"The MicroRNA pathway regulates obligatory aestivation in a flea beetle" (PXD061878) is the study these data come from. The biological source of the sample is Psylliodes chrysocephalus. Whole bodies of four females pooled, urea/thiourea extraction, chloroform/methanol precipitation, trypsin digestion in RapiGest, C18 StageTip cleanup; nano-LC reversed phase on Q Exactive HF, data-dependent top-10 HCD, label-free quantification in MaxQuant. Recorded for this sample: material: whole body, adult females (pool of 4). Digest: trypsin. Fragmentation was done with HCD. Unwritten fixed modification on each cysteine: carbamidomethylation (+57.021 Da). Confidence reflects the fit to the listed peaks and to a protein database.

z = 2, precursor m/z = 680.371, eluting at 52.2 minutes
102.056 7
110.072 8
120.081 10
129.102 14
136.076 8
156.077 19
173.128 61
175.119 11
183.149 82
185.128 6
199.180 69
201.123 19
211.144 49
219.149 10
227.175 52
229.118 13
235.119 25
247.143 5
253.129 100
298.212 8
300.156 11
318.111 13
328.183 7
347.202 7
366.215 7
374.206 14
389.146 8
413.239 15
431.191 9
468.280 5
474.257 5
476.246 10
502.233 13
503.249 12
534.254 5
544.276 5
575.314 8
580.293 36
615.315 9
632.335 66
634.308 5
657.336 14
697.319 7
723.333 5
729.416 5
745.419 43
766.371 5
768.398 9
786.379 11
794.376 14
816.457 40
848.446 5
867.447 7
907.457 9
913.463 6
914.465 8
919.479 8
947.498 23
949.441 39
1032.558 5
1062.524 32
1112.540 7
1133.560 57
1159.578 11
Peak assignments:
y1 175.119
y3 347.202
y4 476.246
y5 575.314
y6 632.335
y7 745.419
y8 816.457
y9 947.498
y9++ 474.257
y10 1062.524
y11 1133.560
b2 227.175
b3 298.212
b4 413.239
b5 544.276
b6 615.315
a2 199.180
int. LAD 300.156
int. ADM 318.111
int. ADMA 389.146
imm. E 102.056
Peptide call: LLADMAIGVETAR
Assignment confidence: almost certain
PTMs: none | Theoretical neutral mass: 1358.7228 Da | Share of listed intensity explained: 41% | Bond coverage: 10 of 12 | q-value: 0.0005 | From protein: Medium-chain specific acyl-CoA dehydrogenase, mitochondrial (PSYICH_LOCUS7886, A0A9P0G9H5) | Protein's organism: Psylliodes chrysocephalus | Specificity: one end was not made by the enzyme | Residues whose order the peaks leave open: T11-A12